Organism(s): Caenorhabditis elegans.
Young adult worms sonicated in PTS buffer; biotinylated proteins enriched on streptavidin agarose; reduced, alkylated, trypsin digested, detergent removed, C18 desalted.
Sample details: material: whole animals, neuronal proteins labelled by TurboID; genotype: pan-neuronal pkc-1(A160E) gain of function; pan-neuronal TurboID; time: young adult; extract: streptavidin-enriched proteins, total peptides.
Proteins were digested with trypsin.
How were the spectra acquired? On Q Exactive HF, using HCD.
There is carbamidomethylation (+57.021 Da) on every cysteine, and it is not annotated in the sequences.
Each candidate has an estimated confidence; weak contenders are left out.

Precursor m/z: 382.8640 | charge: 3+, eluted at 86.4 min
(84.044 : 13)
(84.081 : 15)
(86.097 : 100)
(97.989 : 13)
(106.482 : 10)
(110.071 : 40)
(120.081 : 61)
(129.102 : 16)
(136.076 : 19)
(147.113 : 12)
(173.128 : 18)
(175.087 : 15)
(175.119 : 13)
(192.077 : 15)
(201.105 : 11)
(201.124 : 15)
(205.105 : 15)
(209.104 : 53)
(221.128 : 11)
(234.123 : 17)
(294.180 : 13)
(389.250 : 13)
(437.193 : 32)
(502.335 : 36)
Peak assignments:
* 147.11 = y1 +K
* 294.18 = y2 +F
* 221.13 = y3++ +F
* 209.10 = b2 +AH
* 437.19 = b4 +PM
* 129.10 = y1-H2O
* 84.08 = imm(K-NH3)
* 110.07 = imm(H)
* 120.08 = imm(F)
Peptide: AHPMPATFFK
Confidence: firm
Mods: none; Calculated mass: 1145.5692 Da; Error: +0.9 ppm; Bonds covered: 5 of 9; Protein match: 4-hydroxyphenylpyruvate dioxygenase (hpd-1, Q22633); Organism: Caenorhabditis elegans; Neutral mass: 1145.570 Da